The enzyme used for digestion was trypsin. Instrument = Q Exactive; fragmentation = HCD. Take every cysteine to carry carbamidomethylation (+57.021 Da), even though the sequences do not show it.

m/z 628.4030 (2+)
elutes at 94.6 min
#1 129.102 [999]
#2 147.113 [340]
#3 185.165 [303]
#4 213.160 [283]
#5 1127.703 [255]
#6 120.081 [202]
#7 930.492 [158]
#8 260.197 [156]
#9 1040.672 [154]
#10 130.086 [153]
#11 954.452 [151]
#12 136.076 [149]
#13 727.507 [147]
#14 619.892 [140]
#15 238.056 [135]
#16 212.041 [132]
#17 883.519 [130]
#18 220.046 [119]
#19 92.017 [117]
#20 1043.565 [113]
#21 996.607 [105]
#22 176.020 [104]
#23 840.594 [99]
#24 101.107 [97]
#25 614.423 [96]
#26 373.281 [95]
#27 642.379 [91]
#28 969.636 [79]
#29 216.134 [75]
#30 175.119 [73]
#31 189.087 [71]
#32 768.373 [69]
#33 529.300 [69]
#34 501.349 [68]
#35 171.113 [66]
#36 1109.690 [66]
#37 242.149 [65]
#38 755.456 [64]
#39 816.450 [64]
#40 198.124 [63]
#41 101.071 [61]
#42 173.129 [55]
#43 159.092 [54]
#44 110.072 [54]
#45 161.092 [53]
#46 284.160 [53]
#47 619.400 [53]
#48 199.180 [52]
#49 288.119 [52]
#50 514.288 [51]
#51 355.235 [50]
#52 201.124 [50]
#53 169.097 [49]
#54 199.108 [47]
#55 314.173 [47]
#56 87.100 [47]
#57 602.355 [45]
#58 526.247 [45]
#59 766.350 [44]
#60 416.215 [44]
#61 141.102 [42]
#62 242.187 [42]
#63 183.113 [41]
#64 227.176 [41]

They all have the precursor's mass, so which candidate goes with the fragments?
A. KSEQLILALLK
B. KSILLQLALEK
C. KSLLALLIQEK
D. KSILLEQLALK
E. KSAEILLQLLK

E: KSAEILLQLLK.

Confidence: 99%
Peak labels: {"101.07": "imm. Q", "101.11": "a1", "129.10": "y1-H2O", "130.09": "y1-NH3", "147.11": "y1", "198.12": "b2-H2O", "199.11": "b2-NH3", "216.13": "b2", "242.19": "y2-H2O", "260.20": "y2", "288.12": "SAE internal", "314.17": "AEI internal", "355.24": "LLQ internal", "373.28": "y3", "416.22": "b4", "529.30": "b5", "614.42": "y5", "619.40": "p-H2O(2+)", "619.89": "p-NH3(2+)", "642.38": "b6", "727.51": "y6", "755.46": "b7", "840.59": "y7", "883.52": "b8", "969.64": "y8", "996.61": "b9", "1040.67": "y9", "1109.69": "b10", "1127.70": "y10"}